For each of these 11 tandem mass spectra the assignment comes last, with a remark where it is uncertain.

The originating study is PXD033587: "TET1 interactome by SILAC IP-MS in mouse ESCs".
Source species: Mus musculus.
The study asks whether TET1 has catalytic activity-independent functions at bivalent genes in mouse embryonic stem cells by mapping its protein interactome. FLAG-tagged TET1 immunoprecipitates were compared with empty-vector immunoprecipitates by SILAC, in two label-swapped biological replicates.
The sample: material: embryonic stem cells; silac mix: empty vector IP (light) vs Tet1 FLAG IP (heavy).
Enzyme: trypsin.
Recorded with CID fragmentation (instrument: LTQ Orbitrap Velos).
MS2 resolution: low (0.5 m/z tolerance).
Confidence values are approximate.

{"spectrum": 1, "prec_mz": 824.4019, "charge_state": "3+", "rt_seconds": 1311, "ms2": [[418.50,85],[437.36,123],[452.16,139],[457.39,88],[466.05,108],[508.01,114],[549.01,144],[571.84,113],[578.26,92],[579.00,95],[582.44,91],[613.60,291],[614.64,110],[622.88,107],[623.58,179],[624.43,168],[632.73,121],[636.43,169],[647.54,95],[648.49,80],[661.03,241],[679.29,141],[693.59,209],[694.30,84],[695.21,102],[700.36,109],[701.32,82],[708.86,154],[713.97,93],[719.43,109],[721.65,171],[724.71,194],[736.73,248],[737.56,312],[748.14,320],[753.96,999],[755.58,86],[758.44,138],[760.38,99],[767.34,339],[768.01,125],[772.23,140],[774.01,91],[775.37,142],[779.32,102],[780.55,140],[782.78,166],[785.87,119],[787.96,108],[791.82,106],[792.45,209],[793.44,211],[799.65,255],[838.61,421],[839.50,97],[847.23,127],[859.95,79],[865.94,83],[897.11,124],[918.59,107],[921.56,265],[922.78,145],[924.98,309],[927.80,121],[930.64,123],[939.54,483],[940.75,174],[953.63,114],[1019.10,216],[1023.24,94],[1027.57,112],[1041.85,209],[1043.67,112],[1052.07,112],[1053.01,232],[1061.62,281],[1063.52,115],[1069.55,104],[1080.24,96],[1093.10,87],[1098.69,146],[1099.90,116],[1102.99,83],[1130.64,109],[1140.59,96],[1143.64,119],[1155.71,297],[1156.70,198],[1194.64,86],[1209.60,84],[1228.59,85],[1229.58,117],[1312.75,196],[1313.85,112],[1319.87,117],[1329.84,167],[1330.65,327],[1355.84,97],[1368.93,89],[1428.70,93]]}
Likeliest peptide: VLHEAEGH[Carbamidomethyl]IVTC[Carbamidomethyl]ETNTGEVYR, tentative; else [Carbamidomethyl]-VLHEAEGHIVTC[Carbamidomethyl]ETNTGEVYR, speculative; else VLHE[Carbamidomethyl]AEGHIVTC[Carbamidomethyl]ETNTGEVYR, speculative; else VLHEAE[Carbamidomethyl]GHIVTC[Carbamidomethyl]ETNTGEVYR, speculative
The peaks do not settle the modification site.
Annotated peaks for the first candidate:
437.36 → y(3)+
466.05 → b(8)++
623.58 → y(5)+
724.71 → y(6)+
736.73 → b(7)+
753.96 → y(19)+++
767.34 → b(13)++
838.61 → y(7)+
839.50 → y(7)+ M+1
897.11 → y(15)++
924.98 → b(16)++
930.64 → b(8)+
939.54 → y(8)+
953.63 → b(17)++
1043.67 → b(9)+
1061.62 → y(18)++
1329.84 → y(11)+

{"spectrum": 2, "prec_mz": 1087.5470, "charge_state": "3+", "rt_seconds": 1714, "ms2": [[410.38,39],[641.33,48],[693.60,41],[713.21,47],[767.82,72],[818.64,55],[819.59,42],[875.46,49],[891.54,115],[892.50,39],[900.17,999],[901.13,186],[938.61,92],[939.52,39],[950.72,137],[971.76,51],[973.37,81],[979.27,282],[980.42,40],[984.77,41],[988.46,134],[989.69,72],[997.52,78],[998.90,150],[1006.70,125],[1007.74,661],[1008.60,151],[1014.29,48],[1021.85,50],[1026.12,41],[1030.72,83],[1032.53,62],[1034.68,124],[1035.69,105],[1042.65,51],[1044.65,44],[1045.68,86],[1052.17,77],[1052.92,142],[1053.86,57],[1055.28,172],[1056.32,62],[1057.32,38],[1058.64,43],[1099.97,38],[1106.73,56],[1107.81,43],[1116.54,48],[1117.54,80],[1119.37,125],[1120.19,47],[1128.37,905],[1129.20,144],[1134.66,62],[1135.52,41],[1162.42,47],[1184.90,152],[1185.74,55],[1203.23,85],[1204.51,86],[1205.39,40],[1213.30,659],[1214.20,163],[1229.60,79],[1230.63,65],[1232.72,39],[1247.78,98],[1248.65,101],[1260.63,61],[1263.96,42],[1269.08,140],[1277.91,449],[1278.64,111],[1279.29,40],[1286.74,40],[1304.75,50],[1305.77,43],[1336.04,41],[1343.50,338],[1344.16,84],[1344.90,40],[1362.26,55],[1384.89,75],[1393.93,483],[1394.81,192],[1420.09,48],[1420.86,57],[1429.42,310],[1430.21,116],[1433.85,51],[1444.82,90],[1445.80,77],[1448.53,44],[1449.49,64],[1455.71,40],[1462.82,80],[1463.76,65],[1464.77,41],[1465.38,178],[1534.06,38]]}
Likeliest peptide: FGQAATMEGIGAIGGTPPAFNR[Label:13C(6)15N(4)]PAPGAEFAPNK[Label:13C(6)15N(2)], firm
Modifications: a heavy SILAC label on R22 and a heavy SILAC label on K33; From protein: Non-POU domain-containing octamer-binding protein (Nono, Q99K48)
Annotated peaks:
875.46 → b(9)-H2O+
900.17 → y(17)++
938.61 → y(9)+
939.52 → y(9)+ M+1
950.72 → y(18)++
979.27 → y(19)++
988.46 → b(10)-H2O+
1006.70 → b(10)+
1007.74 → y(20)++
1055.28 → y(21)-H2O++
1116.54 → b(12)-H2O+
1117.54 → b(12)-NH3+ or b(23)-H2O++
1128.37 → y(23)++
1134.66 → b(12)+
1135.52 → b(12)+ M+1
1184.90 → y(24)++
1213.30 → y(25)++
1229.60 → b(13)-H2O+
1247.78 → b(13)+
1277.91 → y(26)++
1304.75 → b(14)+
1305.77 → b(14)+ M+1
1343.50 → y(27)++
1393.93 → y(28)++
1429.42 → y(29)++
1462.82 → b(16)+
1463.76 → b(16)+ M+1

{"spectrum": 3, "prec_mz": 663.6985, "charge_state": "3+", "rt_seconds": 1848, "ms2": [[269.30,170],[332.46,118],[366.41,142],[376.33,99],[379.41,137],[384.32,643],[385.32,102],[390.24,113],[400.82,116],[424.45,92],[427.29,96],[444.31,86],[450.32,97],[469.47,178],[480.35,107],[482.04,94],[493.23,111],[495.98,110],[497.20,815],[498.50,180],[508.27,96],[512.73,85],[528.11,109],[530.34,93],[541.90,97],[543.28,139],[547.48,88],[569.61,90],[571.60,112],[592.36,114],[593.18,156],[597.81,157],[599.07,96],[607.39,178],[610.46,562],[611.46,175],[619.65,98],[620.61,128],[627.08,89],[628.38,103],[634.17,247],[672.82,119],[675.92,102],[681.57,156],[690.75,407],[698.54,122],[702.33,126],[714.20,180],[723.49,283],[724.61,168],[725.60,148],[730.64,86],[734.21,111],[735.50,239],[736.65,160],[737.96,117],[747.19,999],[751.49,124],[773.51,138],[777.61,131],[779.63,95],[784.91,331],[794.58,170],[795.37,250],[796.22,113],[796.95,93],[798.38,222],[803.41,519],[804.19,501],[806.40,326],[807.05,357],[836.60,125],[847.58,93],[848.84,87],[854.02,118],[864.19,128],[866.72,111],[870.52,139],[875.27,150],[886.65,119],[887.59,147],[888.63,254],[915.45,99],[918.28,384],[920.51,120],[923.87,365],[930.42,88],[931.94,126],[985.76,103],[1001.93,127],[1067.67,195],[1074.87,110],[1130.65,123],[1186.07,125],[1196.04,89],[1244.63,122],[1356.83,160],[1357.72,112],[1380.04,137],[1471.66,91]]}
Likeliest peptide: K[Label:13C(6)15N(2)]IEDLGAAMEEALILDNK[Label:13C(6)15N(2)], firm
Modifications: a heavy SILAC label on K1 and a heavy SILAC label on K18; From protein: Spectrin alpha chain, non-erythrocytic 1 (Sptan1, P16546)
Annotated peaks:
269.30 → y(2)+
379.41 → b(3)+
384.32 → y(3)+
385.32 → y(3)+ M+1
469.47 → b(9)++
480.35 → y(4)-NH3+
497.20 → y(4)+
592.36 → y(10)++ or y(5)-H2O+
607.39 → b(5)+
610.46 → y(5)+
611.46 → y(5)+ M+1
634.17 → b(12)++
681.57 → b(13)-H2O++
690.75 → b(13)++
723.49 → y(6)+
724.61 → y(6)+ M+1
735.50 → b(7)+
747.19 → b(14)++
794.58 → y(7)+
803.41 → b(15)++
806.40 → y(15)++ or b(8)+
870.52 → y(16)++
918.28 → b(17)++

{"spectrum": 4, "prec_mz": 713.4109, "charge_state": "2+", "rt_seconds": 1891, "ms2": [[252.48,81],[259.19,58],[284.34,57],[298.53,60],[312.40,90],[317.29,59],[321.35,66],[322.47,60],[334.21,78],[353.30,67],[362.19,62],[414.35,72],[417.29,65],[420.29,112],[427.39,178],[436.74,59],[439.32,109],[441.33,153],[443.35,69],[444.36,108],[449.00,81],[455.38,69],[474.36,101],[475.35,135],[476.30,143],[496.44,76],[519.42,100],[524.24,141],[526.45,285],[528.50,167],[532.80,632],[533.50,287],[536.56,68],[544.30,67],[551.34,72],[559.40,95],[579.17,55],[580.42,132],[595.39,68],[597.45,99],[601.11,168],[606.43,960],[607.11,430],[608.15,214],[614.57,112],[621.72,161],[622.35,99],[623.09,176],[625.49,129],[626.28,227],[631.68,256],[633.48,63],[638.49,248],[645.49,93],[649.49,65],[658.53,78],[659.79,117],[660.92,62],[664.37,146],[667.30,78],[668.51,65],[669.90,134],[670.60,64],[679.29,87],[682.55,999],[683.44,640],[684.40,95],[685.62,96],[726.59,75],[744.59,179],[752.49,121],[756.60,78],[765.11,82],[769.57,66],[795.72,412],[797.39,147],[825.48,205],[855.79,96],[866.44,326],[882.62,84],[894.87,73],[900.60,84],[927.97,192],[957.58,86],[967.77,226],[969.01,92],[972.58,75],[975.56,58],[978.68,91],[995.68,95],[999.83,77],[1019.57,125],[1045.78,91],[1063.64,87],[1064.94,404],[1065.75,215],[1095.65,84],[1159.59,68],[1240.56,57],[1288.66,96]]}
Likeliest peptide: VDFPTAIGVVLER[Label:13C(6)15N(4)], firm
Modifications: a heavy SILAC label on R13; From protein: Actin-like protein 6A (Actl6a, Q9Z2N8)
Annotated peaks:
427.39 → y(3)+
441.33 → b(4)-H2O+
526.45 → y(4)+
532.80 → y(10)++
606.43 → y(11)++
625.49 → y(5)+
682.55 → y(6)+
726.59 → b(7)-H2O+
744.59 → b(7)+
795.72 → y(7)+
882.62 → b(9)-H2O+
900.60 → b(9)+
967.77 → y(9)+
999.83 → b(10)+
1064.94 → y(10)+
1065.75 → y(10)+ M+1

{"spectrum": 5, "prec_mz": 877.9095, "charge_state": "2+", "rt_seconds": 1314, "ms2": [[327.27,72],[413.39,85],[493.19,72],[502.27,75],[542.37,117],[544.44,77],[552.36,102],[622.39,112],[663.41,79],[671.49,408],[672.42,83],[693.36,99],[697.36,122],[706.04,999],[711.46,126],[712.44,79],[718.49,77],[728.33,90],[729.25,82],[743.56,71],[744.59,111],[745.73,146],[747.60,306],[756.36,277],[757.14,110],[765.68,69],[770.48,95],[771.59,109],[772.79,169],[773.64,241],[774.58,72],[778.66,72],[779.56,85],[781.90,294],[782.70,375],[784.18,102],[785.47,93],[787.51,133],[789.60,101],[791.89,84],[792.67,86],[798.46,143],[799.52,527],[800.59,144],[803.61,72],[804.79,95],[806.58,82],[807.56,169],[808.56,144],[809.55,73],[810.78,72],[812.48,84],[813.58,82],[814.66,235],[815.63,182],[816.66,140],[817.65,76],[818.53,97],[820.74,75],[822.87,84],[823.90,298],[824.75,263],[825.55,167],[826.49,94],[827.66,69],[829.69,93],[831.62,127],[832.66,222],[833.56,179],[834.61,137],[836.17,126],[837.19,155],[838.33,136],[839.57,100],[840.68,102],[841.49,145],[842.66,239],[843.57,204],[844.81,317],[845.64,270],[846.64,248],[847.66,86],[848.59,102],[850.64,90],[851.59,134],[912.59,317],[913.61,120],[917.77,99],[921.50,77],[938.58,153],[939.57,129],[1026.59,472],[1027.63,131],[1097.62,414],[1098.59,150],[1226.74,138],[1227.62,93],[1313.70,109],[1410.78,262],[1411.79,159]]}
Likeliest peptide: ENTPSEANLQEEEVR[Label:13C(6)15N(4)], firm
Modifications: a heavy SILAC label on R15; From protein: RNA-binding protein with multiple splicing (Rbpms, Q9WVB0)
Annotated peaks:
327.27 → b(3)-H2O+
413.39 → y(3)+
542.37 → y(4)+
671.49 → y(5)+
672.42 → y(5)+ M+1
706.04 → y(12)++
711.46 → b(7)-H2O+
747.60 → y(13)-H2O++
799.52 → y(6)+
800.59 → y(6)+ M+1
912.59 → y(7)+
913.61 → y(7)+ M+1
938.58 → b(9)-H2O+
1026.59 → y(8)+
1027.63 → y(8)+ M+1
1097.62 → y(9)+
1098.59 → y(9)+ M+1
1226.74 → y(10)+
1227.62 → y(10)+ M+1
1313.70 → y(11)+
1410.78 → y(12)+
1411.79 → y(12)+ M+1

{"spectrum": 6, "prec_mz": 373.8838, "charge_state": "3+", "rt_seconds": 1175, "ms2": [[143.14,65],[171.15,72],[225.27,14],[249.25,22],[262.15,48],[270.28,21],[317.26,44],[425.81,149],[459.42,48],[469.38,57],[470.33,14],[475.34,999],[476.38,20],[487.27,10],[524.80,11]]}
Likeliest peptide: AVVIVDDR[Label:13C(6)15N(4)]GR[Label:13C(6)15N(4)], good
Modifications: a heavy SILAC label on R8 and a heavy SILAC label on R10
Annotated peaks:
143.14 → a(2)+
171.15 → b(2)+
262.15 → y(4)++
270.28 → b(3)+
317.26 → y(8)+++
425.81 → y(7)++
459.42 → b(9)-H2O++
475.34 → y(8)++

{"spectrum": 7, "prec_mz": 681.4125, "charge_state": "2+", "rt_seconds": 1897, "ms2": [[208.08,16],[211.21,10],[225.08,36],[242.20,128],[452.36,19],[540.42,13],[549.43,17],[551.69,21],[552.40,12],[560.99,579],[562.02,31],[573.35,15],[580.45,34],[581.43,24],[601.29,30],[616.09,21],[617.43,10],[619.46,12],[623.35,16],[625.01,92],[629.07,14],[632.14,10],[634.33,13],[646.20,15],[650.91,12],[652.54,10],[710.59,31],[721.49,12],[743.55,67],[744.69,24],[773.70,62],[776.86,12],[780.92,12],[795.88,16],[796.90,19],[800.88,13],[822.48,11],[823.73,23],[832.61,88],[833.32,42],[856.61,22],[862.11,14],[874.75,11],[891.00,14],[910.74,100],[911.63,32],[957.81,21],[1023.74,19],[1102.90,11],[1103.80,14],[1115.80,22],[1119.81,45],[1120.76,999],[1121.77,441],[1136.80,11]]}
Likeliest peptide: IQPLSLEELLAK[Label:13C(6)15N(2)], firm
Modifications: a heavy SILAC label on K12; From protein: Probable ATP-dependent RNA helicase DDX23 (Ddx23, D3Z0M9)
Annotated peaks:
225.08 → b(2)-NH3+
242.20 → b(2)+
560.99 → y(10)++
616.09 → y(11)-H2O++
625.01 → y(11)++
710.59 → y(6)+
823.73 → y(7)+
910.74 → y(8)+ or b(8)+
1119.81 → b(10)-NH3+
1120.76 → y(10)+
1121.77 → y(10)+ M+1

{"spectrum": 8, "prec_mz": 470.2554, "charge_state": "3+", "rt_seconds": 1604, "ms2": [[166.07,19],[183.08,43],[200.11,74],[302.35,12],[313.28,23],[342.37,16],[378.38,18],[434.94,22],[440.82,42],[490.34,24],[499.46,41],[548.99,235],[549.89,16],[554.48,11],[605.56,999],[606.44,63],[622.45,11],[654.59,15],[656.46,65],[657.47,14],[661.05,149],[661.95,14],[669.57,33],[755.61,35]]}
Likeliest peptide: AQLVEIVGC[Carbamidomethyl]HFK[Label:13C(6)15N(2)], firm
Modifications: carbamidomethylation on C9 and a heavy SILAC label on K12; From protein: Histone deacetylase complex subunit SAP30 (Sap30, O88574)
Annotated peaks:
183.08 → b(2)-NH3+
200.11 → b(2)+
313.28 → b(3)+
434.94 → y(7)++
490.34 → y(8)-H2O++
499.46 → y(8)++
548.99 → y(9)++
605.56 → y(10)++
654.59 → b(6)+
656.46 → y(5)+
657.47 → y(5)+ M+1
669.57 → y(11)++
755.61 → y(6)+

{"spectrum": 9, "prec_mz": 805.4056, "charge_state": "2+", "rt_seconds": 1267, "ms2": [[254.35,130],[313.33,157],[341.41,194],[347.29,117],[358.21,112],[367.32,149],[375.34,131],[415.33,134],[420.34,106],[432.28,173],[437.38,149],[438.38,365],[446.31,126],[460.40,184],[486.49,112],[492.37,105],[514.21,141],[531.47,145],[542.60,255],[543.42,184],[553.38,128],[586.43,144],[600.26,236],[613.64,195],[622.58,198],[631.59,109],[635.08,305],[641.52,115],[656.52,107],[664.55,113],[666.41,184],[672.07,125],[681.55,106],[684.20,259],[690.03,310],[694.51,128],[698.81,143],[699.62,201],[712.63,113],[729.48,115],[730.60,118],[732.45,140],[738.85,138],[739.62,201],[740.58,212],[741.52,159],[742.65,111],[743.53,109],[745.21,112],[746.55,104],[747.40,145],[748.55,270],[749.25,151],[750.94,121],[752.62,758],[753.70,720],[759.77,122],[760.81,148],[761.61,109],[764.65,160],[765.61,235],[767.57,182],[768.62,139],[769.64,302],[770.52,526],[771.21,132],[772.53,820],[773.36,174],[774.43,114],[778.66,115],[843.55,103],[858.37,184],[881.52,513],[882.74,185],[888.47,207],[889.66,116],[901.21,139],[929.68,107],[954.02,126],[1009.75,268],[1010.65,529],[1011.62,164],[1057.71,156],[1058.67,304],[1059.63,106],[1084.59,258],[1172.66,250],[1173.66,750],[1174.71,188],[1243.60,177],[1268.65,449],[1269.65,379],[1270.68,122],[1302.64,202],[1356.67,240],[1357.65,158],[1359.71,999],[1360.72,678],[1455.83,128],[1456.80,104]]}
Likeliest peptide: NK[Label:13C(6)15N(2)]GEYEEAQDAIVK[Label:13C(6)15N(2)], firm
Modifications: a heavy SILAC label on K2 and a heavy SILAC label on K14; From protein: DNA mismatch repair protein Msh2 (Msh2, P43247)
Annotated peaks:
254.35 → y(2)+
367.32 → y(3)+
420.34 → y(4)-H2O+ or b(4)-NH3+
437.38 → b(4)+
438.38 → y(4)+
553.38 → y(5)+
600.26 → b(5)+
681.55 → y(6)+
729.48 → b(6)+
748.55 → y(13)++
752.62 → y(7)+
858.37 → b(7)+
881.52 → y(8)+
1010.65 → y(9)+
1011.62 → y(9)+ M+1
1172.66 → b(10)+
1173.66 → y(10)+
1174.71 → y(10)+ M+1
1243.60 → b(11)+
1302.64 → y(11)+
1356.67 → b(12)+
1357.65 → b(12)+ M+1
1359.71 → y(12)+
1360.72 → y(12)+ M+1
1455.83 → b(13)+
1456.80 → b(13)+ M+1

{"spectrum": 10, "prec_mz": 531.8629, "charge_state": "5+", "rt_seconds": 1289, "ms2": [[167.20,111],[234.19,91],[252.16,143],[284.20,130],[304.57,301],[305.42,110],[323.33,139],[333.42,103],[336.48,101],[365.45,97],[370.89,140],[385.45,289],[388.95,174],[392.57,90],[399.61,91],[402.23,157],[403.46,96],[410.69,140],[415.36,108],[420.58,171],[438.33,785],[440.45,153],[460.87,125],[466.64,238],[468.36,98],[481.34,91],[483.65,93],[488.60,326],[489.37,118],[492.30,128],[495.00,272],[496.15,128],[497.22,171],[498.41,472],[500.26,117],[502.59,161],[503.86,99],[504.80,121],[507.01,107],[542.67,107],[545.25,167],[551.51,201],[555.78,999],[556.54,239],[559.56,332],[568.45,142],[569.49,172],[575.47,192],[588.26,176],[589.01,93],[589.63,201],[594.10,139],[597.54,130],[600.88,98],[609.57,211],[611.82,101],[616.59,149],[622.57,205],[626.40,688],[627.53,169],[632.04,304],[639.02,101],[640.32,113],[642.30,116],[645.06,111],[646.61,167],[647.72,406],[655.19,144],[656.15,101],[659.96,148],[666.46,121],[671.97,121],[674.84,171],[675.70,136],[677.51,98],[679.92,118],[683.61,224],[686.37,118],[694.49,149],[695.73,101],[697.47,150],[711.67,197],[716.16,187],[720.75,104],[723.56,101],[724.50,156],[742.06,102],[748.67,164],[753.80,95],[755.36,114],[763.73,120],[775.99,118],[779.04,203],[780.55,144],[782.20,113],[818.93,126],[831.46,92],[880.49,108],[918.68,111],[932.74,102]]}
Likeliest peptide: unknown

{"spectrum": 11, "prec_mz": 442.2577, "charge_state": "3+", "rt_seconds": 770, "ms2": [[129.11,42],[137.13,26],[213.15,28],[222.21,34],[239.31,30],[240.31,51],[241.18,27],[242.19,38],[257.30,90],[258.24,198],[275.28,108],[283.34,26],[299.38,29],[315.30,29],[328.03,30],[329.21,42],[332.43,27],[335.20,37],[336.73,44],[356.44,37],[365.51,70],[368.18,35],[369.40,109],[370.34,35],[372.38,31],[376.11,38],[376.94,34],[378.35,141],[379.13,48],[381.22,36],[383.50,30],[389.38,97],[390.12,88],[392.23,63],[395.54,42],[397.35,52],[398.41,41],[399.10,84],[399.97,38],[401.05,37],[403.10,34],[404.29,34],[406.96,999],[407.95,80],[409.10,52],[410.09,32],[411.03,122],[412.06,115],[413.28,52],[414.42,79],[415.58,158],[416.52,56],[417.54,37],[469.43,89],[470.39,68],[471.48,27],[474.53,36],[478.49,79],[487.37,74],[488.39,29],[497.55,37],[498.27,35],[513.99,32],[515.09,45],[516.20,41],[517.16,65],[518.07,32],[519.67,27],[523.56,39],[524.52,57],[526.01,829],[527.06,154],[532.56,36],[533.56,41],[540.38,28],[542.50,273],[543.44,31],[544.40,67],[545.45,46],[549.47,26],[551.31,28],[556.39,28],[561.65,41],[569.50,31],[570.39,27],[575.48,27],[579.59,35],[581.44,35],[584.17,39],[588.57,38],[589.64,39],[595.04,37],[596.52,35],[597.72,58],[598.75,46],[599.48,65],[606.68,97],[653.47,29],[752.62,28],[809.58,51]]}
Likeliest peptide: IKKPEGK[Carbamidomethyl]PDQK, tentative; else IKKPE[Carbamidomethyl]GKPDQK, speculative
The peaks do not settle the modification site.
Annotated peaks for the first candidate:
242.19 → b(2)+
257.30 → y(2)-H2O+
258.24 → y(2)-NH3+
275.28 → y(2)+
390.12 → y(3)+
411.03 → b(7)-H2O++
469.43 → y(8)-H2O++ or y(4)-H2O+
487.37 → y(4)+
488.39 → y(4)+ M+1
526.01 → b(9)++
542.50 → y(9)++
596.52 → b(5)+
606.68 → y(10)++
653.47 → b(6)+